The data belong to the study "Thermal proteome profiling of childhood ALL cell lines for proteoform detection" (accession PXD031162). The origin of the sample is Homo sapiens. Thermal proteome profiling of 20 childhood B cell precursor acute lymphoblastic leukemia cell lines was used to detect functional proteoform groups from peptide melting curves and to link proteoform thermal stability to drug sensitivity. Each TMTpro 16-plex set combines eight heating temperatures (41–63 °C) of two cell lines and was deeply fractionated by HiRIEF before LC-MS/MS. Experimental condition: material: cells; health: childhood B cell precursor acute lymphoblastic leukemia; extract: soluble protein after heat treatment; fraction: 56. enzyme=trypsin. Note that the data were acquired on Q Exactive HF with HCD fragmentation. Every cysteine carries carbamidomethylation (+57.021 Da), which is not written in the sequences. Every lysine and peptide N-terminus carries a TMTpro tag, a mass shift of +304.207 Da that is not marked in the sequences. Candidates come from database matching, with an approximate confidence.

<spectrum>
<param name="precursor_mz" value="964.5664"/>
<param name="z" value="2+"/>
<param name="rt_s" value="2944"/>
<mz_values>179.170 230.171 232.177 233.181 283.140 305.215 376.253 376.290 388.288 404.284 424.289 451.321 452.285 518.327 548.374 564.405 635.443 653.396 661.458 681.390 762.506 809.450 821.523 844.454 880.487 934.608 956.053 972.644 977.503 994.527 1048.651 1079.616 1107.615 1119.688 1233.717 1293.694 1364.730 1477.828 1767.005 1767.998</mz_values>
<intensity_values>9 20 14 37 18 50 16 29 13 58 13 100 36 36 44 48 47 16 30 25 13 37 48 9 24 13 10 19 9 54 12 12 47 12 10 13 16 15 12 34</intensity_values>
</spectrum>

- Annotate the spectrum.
  y1 +K at 451.321 | y2 +L at 564.405 | y3 +A at 635.443 | y4 +W at 821.523 | y5 +I at 934.608 | y6 +N at 1048.651 | y7 +A at 1119.688 | b1 +V at 404.284 | b2 +N at 518.327 | b3 +Y at 681.390 | b4 +Q at 809.450 | b5 +A at 880.487 | b6 +N at 994.527 | b7 +I at 1107.615 | b8 +W at 1293.694 | b9 +A at 1364.730 | b10 +L at 1477.828 | b6-NH3 at 977.503 | a1 at 376.290 | a3 at 653.396 | a7 at 1079.616 | prec-NH3 2+ at 956.053 | whole tag at 305.215

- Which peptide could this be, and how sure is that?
  VNYQANIWALK
How sure: very high

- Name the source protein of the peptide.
  S-methyl-5'-thioadenosine phosphorylase (MTAP, Q13126), residues 72 to 82.

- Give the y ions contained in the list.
  y1, y2, y3, y4, y5, y6 and y7.

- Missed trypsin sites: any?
  The peptide contains none.